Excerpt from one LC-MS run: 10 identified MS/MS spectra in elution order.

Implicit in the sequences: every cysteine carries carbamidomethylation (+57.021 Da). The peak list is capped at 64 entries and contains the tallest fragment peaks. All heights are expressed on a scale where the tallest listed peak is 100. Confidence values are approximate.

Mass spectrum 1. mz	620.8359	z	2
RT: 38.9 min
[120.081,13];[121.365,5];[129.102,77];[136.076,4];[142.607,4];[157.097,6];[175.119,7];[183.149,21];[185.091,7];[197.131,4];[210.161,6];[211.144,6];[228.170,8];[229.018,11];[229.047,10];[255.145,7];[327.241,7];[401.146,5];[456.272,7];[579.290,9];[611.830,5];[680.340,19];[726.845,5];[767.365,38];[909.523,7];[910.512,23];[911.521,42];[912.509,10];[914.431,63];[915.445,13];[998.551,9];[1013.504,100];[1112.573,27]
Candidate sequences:
  KVVFSTGSYPR, 99%
Modified residues: none
Calculated mass: 1239.6612 Da
Explained intensity: 55%
Bond coverage: 7 of 10
Source protein: Gamma-aminobutyric acid receptor subunit beta-2 (GABRB2, P47870)
Species: Homo sapiens
Order not shown by the fragments: G7-P10
Ions assigned:
120.081	imm(F)
136.076	imm(Y)
175.119	y1+
210.161	b2-H2O+
211.144	b2-NH3+
228.170	b2+
255.145	y2-NH3+
327.241	b3+
579.290	y5+
611.830	parent-H2O++
680.340	y6+
767.365	y7+
914.431	y8+
1013.504	y9+
1112.573	y10+

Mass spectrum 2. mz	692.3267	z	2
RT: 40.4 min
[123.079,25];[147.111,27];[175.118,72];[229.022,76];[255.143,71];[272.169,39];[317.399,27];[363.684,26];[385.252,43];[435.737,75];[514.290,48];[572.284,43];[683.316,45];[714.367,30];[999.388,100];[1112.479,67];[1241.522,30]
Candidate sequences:
  (pyro)-QESADRAEELPR, 99%
Modified residues: cyclisation to pyroglutamate on the N-terminus
Calculated mass: 1382.6426 Da
Explained intensity: 75%
Bond coverage: 7 of 11
Source protein: Spectrin beta chain, non-erythrocytic 4 (SPTBN4, Q9H254)
Species: Homo sapiens
Order not shown by the fragments: Q1-E2, S3-D5, A7-E8
Ions assigned:
175.118	y1+
255.143	y2-NH3+
272.169	y2+
385.252	y3+
435.737	y7++
514.290	y4+
572.284	y10++
683.316	parent-H2O++
714.367	y6+
999.388	b9+
1112.479	b10+

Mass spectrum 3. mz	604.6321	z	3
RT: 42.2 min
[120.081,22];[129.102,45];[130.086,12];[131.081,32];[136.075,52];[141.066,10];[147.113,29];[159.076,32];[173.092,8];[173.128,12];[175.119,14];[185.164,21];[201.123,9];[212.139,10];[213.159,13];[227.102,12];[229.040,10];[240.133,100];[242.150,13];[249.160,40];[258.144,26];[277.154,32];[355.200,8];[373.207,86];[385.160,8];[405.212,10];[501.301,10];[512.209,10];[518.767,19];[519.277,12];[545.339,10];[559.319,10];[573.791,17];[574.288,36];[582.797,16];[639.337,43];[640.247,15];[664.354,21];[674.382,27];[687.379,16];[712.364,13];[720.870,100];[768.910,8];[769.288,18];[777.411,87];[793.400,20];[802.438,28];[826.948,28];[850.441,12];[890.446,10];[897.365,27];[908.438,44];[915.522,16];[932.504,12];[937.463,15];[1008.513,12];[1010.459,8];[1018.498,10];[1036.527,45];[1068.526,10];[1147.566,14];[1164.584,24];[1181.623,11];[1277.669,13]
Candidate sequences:
  (pyro)-QREDQEQLQEEIKR, 90%
Modified residues: cyclisation to pyroglutamate on the N-terminus
Calculated mass: 1810.8810 Da
Explained intensity: 10%
Bond coverage: 7 of 13
Source protein: A-kinase anchor protein 9 (AKAP9, Q99996)
Species: Homo sapiens
Order not shown by the fragments: Q1-D4, Q5-E6, E11-K13
Ions assigned:
175.119	y1+
385.160	b6++
512.209	b4+
545.339	y4+
674.382	y5+
802.438	y6+
897.365	b7+
915.522	y7+
1010.459	b8+
Likely also present: GTVLYLQKDEYKPEK, 3+, precursor 604.32. Ions: y1+ 147.113, b2+ 159.076, b3+ 258.144, y3+ 373.207, y4+ 501.301, y7+ 908.438, y8+ 1036.527, y9+ 1164.584, y10+ 1277.669

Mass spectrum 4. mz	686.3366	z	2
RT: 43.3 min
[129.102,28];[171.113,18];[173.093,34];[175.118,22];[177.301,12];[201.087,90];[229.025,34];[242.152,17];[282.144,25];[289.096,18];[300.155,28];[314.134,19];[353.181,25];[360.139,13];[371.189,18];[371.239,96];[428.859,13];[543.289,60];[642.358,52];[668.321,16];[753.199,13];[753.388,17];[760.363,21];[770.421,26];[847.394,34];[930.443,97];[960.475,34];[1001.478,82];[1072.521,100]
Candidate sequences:
  EAVAACQVGDPVR, 99%
Modified residues: only the fixed ones
Calculated mass: 1370.6612 Da
Explained intensity: 76%
Bond coverage: 9 of 12
Source protein: Trafficking protein particle complex subunit 9 (TRAPPC9, Q96Q05)
Species: Homo sapiens
Order not shown by the fragments: E1-A2, G9-D10, P11-V12
Ions assigned:
171.113	int(AV)
173.093	a2+
175.118	y1+
201.087	b2+
282.144	b3-H2O+
289.096	int(CQ)
300.155	b3+
353.181	b4-H2O+
371.189	b4+
371.239	y3+
543.289	y5+
642.358	y6+
753.388	y7-NH3+
770.421	y7+
930.443	y8+
1001.478	y9+
1072.521	y10+

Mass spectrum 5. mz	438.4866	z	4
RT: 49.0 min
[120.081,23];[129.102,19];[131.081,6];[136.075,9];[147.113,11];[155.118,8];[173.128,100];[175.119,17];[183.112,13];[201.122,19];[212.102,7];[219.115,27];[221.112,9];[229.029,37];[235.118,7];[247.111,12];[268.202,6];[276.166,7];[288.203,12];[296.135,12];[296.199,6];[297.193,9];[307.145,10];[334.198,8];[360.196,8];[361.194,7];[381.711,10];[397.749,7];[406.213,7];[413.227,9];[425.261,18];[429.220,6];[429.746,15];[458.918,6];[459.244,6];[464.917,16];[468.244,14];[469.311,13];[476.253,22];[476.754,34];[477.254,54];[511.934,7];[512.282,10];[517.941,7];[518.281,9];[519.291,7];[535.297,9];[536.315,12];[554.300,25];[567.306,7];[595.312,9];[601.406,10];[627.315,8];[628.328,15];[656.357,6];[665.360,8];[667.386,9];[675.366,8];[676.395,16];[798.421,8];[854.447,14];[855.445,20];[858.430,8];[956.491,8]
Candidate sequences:
  SLSAHSVLVNSHLVCK, 99%
Modified residues: only the fixed ones
Calculated mass: 1749.9196 Da
Explained intensity: 26%
Bond coverage: 8 of 15
Source protein: Ephrin type-B receptor 6 (EPHB6, O15197)
Species: Homo sapiens
Order not shown by the fragments: S1-L2, S3-A4, H5-V7, L8-V9, N10-S11, H12-L13
Ions assigned:
129.102	y1-H2O+
147.113	y1+
173.128	a2+
183.112	b2-H2O+
201.122	b2+
296.135	int(SAH)
307.145	y2+
406.213	y3+
429.220	y7++
464.917	y12+++
535.297	y9++
656.357	y5+

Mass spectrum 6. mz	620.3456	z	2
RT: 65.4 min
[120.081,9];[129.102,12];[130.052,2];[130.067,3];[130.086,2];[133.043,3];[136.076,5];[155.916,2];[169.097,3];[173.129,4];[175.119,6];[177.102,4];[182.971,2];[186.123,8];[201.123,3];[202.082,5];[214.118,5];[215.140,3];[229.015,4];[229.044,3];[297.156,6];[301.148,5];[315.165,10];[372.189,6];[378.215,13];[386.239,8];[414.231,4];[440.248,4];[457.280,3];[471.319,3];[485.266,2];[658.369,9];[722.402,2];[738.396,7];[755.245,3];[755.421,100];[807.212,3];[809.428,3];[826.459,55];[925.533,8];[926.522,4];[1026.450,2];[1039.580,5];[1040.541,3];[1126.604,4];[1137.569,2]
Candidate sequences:
  LSNVAPPCILR, 99%
Modified residues: only the fixed ones
Calculated mass: 1238.6805 Da
Explained intensity: 78%
Bond coverage: 7 of 10
Source protein: Microtubule-associated protein RP/EB family member 3 (MAPRE3, Q9UPY8)
Species: Homo sapiens
Order not shown by the fragments: P7-L10
Ions assigned:
133.043	imm(C(cam))
169.097	int(AP)
173.129	a2+
175.119	y1+
186.123	int(NV-CO)
201.123	b2+
202.082	int(SN)
214.118	int(NV)
297.156	b3-H2O+
301.148	int(SNV)
315.165	b3+
372.189	int(SNVA)
378.215	y6++
386.239	a4+
414.231	b4+
485.266	b5+
658.369	y5+
738.396	y6-NH3+
755.421	y6+
809.428	y7-NH3+
826.459	y7+
925.533	y8+
1039.580	y9+
1126.604	y10+

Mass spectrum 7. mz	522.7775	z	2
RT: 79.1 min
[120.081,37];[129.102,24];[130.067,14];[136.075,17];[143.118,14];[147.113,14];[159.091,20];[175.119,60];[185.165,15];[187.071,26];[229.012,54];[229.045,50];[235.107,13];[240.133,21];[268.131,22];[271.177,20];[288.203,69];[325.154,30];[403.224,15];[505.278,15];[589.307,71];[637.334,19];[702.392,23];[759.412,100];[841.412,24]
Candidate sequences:
  EGVGLWDIR, 99%
Modified residues: none
Calculated mass: 1043.5400 Da
Explained intensity: 58%
Bond coverage: 7 of 8
Source protein: DDB1- and CUL4-associated factor 5 (DCAF5, Q96JK2)
Species: Homo sapiens
Order not shown by the fragments: E1-G2
Ions assigned:
159.091	imm(W)
175.119	y1+
187.071	b2+
268.131	b3-H2O+
271.177	y2-NH3+
288.203	y2+
325.154	b4-H2O+
403.224	y3+
589.307	y4+
702.392	y5+
759.412	y6+

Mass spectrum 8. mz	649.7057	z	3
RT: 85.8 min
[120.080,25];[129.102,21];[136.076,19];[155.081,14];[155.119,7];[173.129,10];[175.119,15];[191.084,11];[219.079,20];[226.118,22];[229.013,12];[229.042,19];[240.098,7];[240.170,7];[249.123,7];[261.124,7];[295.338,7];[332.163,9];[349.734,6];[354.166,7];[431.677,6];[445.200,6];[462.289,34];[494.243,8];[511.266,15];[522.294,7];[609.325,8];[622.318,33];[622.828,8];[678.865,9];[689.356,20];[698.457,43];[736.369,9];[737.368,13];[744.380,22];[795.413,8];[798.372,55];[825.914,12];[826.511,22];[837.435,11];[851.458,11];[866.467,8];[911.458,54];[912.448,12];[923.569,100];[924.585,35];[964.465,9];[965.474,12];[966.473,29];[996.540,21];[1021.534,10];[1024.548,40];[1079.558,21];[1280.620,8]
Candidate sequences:
  SPRPTGSDLLPGAPILSLR, 90%
Modified residues: none
Calculated mass: 1946.0949 Da
Explained intensity: 40%
Bond coverage: 6 of 18
Source protein: Serine/threonine-protein kinase 11-interacting protein (STK11IP, Q8N1F8)
Species: Homo sapiens
Order not shown by the fragments: S1-D8, G12-A13, P14-L18
Ions assigned:
175.119	y1+
226.118	int(PGA)
349.734	y6++
462.289	y9++
698.457	y6+
798.372	b8+
826.511	y8+
911.458	b9+
923.569	y9+
1024.548	b10+

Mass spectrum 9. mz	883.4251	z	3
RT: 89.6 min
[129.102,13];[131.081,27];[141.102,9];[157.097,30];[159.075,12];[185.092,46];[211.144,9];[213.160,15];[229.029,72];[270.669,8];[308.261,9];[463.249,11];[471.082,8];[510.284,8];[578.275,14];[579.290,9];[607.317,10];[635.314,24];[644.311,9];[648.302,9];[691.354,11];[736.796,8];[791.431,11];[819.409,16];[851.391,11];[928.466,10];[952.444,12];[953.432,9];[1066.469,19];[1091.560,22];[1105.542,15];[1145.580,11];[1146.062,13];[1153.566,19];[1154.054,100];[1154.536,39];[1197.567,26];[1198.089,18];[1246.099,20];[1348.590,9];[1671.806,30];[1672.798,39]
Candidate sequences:
  SAPSPASEIHPLTFFNTCLDTSQK, 90%
Modified residues: only the fixed ones
Calculated mass: 2647.2588 Da
Explained intensity: 30%
Bond coverage: 9 of 23
Source protein: DNA-binding protein SMUBP-2 (IGHMBP2, P38935)
Species: Homo sapiens
Order not shown by the fragments: S1-A2, P3-S4, P5-H10, P11-F15, T21-K24
Ions assigned:
129.102	y1-H2O+
131.081	a2+
159.075	b2+
463.249	y4+
578.275	y5+
635.314	int(PASEIH)
691.354	y6+
851.391	y7+
952.444	y8+
1066.469	y9+
1153.566	y20++
1671.806	y14+
1672.798	y14+ isotope

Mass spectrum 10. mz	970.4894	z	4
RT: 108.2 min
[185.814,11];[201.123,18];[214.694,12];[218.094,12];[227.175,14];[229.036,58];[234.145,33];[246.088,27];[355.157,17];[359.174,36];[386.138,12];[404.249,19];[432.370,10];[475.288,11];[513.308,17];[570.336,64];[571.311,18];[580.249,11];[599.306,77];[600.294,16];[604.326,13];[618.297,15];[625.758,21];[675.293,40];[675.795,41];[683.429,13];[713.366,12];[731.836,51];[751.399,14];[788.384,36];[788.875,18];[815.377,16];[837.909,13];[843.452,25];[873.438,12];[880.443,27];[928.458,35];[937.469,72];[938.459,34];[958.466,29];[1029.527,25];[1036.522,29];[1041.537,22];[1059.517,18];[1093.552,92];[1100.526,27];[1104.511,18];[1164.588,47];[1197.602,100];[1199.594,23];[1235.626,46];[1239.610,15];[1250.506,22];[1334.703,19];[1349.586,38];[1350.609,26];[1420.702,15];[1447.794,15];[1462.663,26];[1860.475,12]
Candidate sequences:
  SLEQLDELITDLVIDSRPTAGQASEPAADCLGPQLR, 90%
Modified residues: only the fixed ones
Calculated mass: 3877.9368 Da
Explained intensity: 28%
Bond coverage: 12 of 35
Source protein: Apical junction component 1 homolog (AJM1, C9J069)
Species: Homo sapiens
Order not shown by the fragments: S1-L2, E3-L5, D6-E7, T10-E25, P26-A27, P33-R36
Ions assigned:
201.123	b2+
513.308	y4+
570.336	y5+
571.311	b5+
599.306	y11++
683.429	y6+
815.377	b7+
843.452	y7+
928.458	b8+
958.466	y8+
1029.527	y9+
1041.537	b9+
1197.602	y11+
1239.610	b11-H2O+

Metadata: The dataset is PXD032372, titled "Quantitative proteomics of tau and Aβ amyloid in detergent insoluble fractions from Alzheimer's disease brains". This one is from Homo sapiens. The enzyme used for digestion was trypsin. Mass spectrometer: Orbitrap Eclipse. Fragmentation method: HCD.